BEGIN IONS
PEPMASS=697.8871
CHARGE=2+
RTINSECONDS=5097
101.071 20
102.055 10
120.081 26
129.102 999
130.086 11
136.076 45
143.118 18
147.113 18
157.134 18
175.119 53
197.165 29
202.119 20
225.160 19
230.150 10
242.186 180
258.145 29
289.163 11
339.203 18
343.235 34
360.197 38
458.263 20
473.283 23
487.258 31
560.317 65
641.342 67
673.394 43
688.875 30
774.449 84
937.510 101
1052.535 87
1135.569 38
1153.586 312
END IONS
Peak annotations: {"136.076": "imm(Y)", "175.119": "y1", "225.160": "b2-NH3", "230.150": "int. KT", "242.186": "b2", "289.163": "y2", "343.235": "b3", "360.197": "y3", "458.263": "b4", "473.283": "y4", "560.317": "y5", "641.342": "y11++", "673.394": "y6", "688.875": "parent-H2O++", "774.449": "y7", "937.510": "y8", "1052.535": "y9", "1135.569": "y10-H2O", "1153.586": "y10"}
Peptide call: IKTDYTLSIANR (confidence 0.99)
Elemental formula: C61H103N17O20
Precursor error: +2.2 ppm
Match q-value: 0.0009
Protein match: Serpin B12 (SERPINB12, Q96P63)
Location: 106-117
Species: Homo sapiens
Precursor neutral mass: 1393.760 Da
Residues the ladder does not order: none

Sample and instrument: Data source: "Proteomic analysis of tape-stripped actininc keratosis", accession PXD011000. In terms of species, the sample is from Homo sapiens. Experimental condition: material: skin stratum corneum (tape strip); clinical group: normal skin. The enzyme used for digestion was trypsin. Run on Q Exactive, fragmented with HCD.